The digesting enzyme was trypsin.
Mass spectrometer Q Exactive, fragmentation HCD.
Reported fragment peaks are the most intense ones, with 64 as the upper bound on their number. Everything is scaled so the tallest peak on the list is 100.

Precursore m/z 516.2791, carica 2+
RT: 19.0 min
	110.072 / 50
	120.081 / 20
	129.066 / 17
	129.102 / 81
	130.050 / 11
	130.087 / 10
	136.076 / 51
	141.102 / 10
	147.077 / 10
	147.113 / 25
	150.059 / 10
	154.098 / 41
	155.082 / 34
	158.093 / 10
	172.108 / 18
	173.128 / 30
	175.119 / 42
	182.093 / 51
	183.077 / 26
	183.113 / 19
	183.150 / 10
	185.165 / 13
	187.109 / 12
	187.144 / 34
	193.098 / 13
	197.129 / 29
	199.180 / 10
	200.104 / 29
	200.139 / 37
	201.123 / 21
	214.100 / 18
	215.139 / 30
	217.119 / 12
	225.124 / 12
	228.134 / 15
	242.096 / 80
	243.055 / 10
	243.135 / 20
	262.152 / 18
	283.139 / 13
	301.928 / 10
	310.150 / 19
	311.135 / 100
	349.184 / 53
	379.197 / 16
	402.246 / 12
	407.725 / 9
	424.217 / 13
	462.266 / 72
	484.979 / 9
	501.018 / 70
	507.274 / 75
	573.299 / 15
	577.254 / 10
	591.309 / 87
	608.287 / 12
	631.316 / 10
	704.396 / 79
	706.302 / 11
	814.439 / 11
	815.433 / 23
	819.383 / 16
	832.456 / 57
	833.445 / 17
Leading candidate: QAQLELSSR
Match confidence: 0.99
Molecular formula: C42H74N14O16
Explained intensity: 52%
Cleavages seen: 7 of 8
Residues the ladder does not order: Q1-A2
Fragment ions: 158.093 -> y1-NH3, 172.108 -> a2, 173.128 -> internal-LS-CO, 175.119 -> y1, 182.093 -> b2-H2O, 183.077 -> b2-NH3, 183.113 -> internal-LS-H2O, 200.104 -> b2, 201.123 -> internal-LS, 215.139 -> internal-LE-CO, 225.124 -> internal-LE-H2O, 243.135 -> internal-LE, 262.152 -> y2, 310.150 -> b3-H2O, 311.135 -> b3-NH3, 349.184 -> y3, 407.725 -> y7-H2O²⁺, 424.217 -> b4-NH3, 462.266 -> y4, 507.274 -> precursor-H2O²⁺, 573.299 -> y5-H2O, 591.309 -> y5, 704.396 -> y6, 814.439 -> y7-H2O, 815.433 -> y7-NH3, 832.456 -> y7